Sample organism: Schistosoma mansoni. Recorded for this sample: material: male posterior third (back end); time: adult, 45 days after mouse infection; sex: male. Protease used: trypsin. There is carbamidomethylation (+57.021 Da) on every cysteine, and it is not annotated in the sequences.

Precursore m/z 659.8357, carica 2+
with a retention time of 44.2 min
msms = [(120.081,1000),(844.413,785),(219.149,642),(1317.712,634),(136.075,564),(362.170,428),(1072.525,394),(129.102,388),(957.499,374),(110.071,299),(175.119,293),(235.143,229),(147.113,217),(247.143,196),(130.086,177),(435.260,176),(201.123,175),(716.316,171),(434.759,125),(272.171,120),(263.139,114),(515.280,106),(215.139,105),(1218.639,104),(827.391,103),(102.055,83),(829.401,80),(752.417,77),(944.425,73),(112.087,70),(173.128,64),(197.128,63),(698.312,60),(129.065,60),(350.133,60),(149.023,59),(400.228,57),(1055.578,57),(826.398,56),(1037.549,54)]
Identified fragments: 147.11 (y(1) +K), 844.41 (y(7)), 957.50 (y(8) +L), 1072.53 (y(9) +D), 247.14 (b(2) +FV), 362.17 (b(3) +D), 400.23 (b(7)++), 129.10 (y(1)-H2O), 130.09 (y(1)-NH3), 826.40 (y(7)-H2O), 827.39 (y(7)-NH3), 219.15 (a(2)), 698.31 (internal PARDEE), 102.06 (imm. E), 112.09 (imm. R-NH3), 120.08 (imm. F)
Hits:
- FVDLPARDEEK (very high)
Theoretical neutral mass: 1317.6565 Da | Mass error: +0.3 ppm | Cleavages seen: 5 of 10 | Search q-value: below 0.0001 | Measured neutral mass: 1317.657 Da